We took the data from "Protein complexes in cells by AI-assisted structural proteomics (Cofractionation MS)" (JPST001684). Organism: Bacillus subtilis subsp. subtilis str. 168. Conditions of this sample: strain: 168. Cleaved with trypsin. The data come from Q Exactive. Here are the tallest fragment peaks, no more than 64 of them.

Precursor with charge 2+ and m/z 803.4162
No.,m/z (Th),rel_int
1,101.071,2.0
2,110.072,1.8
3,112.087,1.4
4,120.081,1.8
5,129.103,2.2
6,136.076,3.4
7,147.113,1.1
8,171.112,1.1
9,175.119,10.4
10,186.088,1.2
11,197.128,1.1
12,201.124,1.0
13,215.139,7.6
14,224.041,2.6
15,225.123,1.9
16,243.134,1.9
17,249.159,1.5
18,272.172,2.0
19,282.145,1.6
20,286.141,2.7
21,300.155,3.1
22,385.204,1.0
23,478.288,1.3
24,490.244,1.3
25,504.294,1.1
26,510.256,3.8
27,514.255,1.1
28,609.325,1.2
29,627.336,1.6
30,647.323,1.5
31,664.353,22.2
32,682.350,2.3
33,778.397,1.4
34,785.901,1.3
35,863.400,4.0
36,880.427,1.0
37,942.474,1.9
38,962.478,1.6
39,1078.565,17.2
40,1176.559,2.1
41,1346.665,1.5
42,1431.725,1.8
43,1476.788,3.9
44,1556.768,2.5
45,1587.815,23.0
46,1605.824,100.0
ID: EIGLDVVTDGEFRR (99%)
Theoretical neutral mass: 1604.8158 Da; Matched intensity: 80%; Bond coverage: 9 of 13; From protein: Uncharacterized protein YxjH (yxjH, P42319); Location: 68-81; Taxon: Bacillus subtilis; Order not shown by the fragments: L4-D5, T8-D9, G10-E11, F12-R13
Marked peaks:
1605.824	parent
664.353	y5
1078.565	y9
175.119	y1
215.139	a2
863.400	y7-NH3
1476.788	y13
510.256	b5-H2O
300.155	b3
286.141	internal-GLD
682.350	y12^2+
1176.559	y10-NH3
243.134	b2
225.123	b2-H2O
942.474	b9
120.081	imm. F
1431.725	b13
962.478	y8-NH3
627.336	b6
282.145	b3-H2O
647.323	y5-NH3
1346.665	y12-NH3
112.087	imm. R-NH3
490.244	internal-GEFR
478.288	y3
609.325	b6-H2O
880.427	y7